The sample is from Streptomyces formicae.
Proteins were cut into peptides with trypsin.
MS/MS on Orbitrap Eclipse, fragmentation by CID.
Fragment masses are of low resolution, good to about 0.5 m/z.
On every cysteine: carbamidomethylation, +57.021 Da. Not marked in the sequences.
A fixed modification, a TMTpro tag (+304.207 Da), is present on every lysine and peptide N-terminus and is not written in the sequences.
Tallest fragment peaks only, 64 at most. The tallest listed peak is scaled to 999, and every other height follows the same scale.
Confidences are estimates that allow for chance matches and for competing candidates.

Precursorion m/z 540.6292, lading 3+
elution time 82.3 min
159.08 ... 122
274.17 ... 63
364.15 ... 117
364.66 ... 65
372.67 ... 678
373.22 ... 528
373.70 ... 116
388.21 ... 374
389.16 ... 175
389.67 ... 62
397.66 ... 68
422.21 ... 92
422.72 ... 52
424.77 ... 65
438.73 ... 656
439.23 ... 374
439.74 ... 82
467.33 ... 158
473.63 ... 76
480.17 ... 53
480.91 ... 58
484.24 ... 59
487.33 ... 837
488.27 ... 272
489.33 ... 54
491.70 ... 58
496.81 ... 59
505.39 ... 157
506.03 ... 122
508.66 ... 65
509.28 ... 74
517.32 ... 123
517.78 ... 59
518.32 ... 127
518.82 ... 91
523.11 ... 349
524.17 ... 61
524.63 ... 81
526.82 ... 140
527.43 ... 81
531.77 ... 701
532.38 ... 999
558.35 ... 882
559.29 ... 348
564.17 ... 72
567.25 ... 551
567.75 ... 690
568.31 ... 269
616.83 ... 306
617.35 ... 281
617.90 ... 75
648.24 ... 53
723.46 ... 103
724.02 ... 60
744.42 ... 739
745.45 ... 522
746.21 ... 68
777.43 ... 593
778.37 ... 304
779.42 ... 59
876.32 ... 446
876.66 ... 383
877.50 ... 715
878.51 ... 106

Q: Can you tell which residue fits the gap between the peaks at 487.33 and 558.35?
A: It works out to 71.02, which fits alanine (A) (residue mass 71.04).

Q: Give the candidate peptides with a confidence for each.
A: DLDEVWAVNVR
Estimated confidence: very high
Alternative assignments: none found

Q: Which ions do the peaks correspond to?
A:
558.35  y5
487.33  y4
744.42  y6
531.77  b6++
567.75  b7++
372.67  y6++
438.73  b5++
777.43  b4
388.21  y3
559.29  y5 isotope
616.83  b8++
778.37  b4 isotope
488.27  y4 isotope
505.39  a2
159.08  imm W
723.46  b10++
422.21  y7++
274.17  y2
648.24  b3

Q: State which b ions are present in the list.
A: b3, b4, b5, b6, b7, b8 and b10.